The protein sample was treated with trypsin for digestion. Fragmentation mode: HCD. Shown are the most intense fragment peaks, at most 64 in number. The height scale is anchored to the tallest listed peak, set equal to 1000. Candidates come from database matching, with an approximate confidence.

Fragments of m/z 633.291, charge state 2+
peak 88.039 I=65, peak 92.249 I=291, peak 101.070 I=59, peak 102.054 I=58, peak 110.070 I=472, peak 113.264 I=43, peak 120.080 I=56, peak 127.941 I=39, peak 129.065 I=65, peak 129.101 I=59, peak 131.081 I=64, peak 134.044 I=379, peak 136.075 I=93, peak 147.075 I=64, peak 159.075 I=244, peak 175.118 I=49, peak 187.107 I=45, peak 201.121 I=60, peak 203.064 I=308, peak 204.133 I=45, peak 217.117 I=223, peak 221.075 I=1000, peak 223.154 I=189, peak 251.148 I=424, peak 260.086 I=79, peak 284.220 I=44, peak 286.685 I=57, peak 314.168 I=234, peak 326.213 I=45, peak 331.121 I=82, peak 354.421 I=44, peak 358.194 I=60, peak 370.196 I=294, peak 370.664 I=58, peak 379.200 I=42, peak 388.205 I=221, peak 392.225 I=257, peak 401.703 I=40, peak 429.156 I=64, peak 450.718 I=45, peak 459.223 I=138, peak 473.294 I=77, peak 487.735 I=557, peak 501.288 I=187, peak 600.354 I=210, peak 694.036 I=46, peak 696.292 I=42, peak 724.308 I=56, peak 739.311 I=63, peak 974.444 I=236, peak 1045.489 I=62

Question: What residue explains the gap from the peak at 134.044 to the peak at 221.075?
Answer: Spacing 87.031 -> serine (S), residue mass 87.032.

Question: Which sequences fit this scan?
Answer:
- HLHIVDSDGASD 99%

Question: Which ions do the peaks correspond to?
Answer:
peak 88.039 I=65 imm D, peak 92.249 I=291 ?, peak 101.070 I=59 internal-GA-28, peak 102.054 I=58 ?, peak 110.070 I=472 imm H, peak 113.264 I=43 ?, peak 120.080 I=56 ?, peak 127.941 I=39 ?, peak 129.065 I=65 internal-GA, peak 129.101 I=59 ?, peak 131.081 I=64 internal-AS-28, peak 134.044 I=379 y1, peak 136.075 I=93 ?, peak 147.075 I=64 ?, peak 159.075 I=244 internal-AS, peak 175.118 I=49 ?, peak 187.107 I=45 ?, peak 201.121 I=60 ?, peak 203.064 I=308 y2-18, peak 204.133 I=45 ?, peak 217.117 I=223 ?, peak 221.075 I=1000 y2, peak 223.154 I=189 a2, peak 251.148 I=424 b2, peak 260.086 I=79 internal-SDG, peak 284.220 I=44 ?, peak 286.685 I=57 ?, peak 314.168 I=234 ?, peak 326.213 I=45 ?, peak 331.121 I=82 y4-18, peak 354.421 I=44 ?, peak 358.194 I=60 b6^2+, peak 370.196 I=294 b3-18, peak 370.664 I=58 ?, peak 379.200 I=42 ?, peak 388.205 I=221 b3, peak 392.225 I=257 ?, peak 401.703 I=40 ?, peak 429.156 I=64 ?, peak 450.718 I=45 ?, peak 459.223 I=138 b8^2+, peak 473.294 I=77 a4, peak 487.735 I=557 b9^2+, peak 501.288 I=187 b4, peak 600.354 I=210 b5, peak 694.036 I=46 ?, peak 696.292 I=42 ?, peak 724.308 I=56 ?, peak 739.311 I=63 ?, peak 974.444 I=236 ?, peak 1045.489 I=62 b10